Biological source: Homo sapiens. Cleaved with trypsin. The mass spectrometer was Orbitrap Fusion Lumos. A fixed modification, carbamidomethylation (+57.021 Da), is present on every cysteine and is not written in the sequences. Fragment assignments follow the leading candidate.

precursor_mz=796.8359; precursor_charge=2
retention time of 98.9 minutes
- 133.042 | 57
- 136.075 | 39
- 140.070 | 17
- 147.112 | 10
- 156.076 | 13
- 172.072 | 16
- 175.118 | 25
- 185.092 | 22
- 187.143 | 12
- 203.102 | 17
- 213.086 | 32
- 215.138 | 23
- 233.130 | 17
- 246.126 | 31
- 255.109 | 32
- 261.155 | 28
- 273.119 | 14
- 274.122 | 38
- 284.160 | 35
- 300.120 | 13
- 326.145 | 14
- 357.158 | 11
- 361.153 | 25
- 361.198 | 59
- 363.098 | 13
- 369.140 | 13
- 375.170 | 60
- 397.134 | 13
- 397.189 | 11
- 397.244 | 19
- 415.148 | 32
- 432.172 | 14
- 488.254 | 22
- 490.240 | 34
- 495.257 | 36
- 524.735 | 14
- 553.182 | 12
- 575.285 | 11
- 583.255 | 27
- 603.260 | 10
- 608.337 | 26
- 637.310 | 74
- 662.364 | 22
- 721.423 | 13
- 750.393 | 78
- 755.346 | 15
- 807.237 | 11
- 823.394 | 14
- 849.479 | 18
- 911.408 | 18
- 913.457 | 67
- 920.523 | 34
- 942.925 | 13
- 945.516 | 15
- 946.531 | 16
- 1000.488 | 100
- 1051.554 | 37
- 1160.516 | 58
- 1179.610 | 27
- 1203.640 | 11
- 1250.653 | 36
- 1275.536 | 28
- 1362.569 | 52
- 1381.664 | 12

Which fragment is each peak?
| m/z | ion |
|---|---|
| 175.12 | y(1) |
| 361.20 | y(2) |
| 490.24 | y(3) |
| 637.31 | y(4) |
| 750.39 | y(5) |
| 913.46 | y(6) |
| 1000.49 | y(7) |
| 1160.52 | y(8) |
| 1275.54 | y(9) |
| 1362.57 | y(10) |
| 213.09 | b(2)-H2O |
| 300.12 | b(3)-H2O |
| 415.15 | b(4)-H2O |
| 203.10 | a(2) |
| 363.10 | int SDC |
| 133.04 | immonium C(cam) |
| 136.08 | immonium Y |

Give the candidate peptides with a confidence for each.
  ETSDCSYLFEWR (0.99)

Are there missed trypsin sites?
Zero missed sites.

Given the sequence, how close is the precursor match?
theoretical_mz=796.8379; error=-2.5 ppm.